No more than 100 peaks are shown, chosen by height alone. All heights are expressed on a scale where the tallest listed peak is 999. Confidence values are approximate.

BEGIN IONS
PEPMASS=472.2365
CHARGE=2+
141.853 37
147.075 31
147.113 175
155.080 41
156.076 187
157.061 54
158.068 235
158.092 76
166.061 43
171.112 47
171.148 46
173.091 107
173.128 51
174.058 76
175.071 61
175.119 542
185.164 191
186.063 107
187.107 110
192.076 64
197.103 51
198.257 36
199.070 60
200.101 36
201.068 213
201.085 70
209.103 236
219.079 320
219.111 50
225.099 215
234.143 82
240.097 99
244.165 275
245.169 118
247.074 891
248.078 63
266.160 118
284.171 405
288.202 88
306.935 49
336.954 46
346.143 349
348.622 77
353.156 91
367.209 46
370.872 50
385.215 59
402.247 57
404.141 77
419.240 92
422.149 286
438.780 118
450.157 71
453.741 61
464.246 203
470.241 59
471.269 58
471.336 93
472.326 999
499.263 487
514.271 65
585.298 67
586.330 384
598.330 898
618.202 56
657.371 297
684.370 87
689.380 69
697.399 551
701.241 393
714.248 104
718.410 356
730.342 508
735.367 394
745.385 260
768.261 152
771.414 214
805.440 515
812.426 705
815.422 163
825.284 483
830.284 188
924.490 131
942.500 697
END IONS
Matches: {"MDVVSQHK": "almost certain"}
Formula: C39H66N12O13S
Calculated monoisotopic mass: 942.4593 Da
Precursor mass error: -0.9 ppm
Backbone bonds with an ion: 6 of 7
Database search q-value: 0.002
Protein match: Stalled ribosome sensor GCN1 (GCN1, Q92616)
Residues the ladder does not order: S5-Q6
Assignments: 147.113 y1, 219.079 a2, 247.074 b2, 248.078 b2 M+1, 266.160 y2-H2O, 284.171 y2, 346.143 b3, 353.156 internal SQH, 499.263 y4, 598.330 y5, 697.399 y6, 812.426 y7

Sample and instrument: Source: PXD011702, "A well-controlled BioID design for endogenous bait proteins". Sample species: Homo sapiens. Sample details: strain: HCT116; material: cells; treatment: doxorubicin and biotin; dose: doxorubicin 1 µM; biotin 50 µM; time: 24 h; medium: McCoy's 5A with dialyzed FBS; extract: streptavidin enrichment of biotinylated proteins. The proteins were cleaved with trypsin. Recorded on Q Exactive. Fragment m/z values are singly charged equivalents where a charge could be assigned, and as recorded otherwise.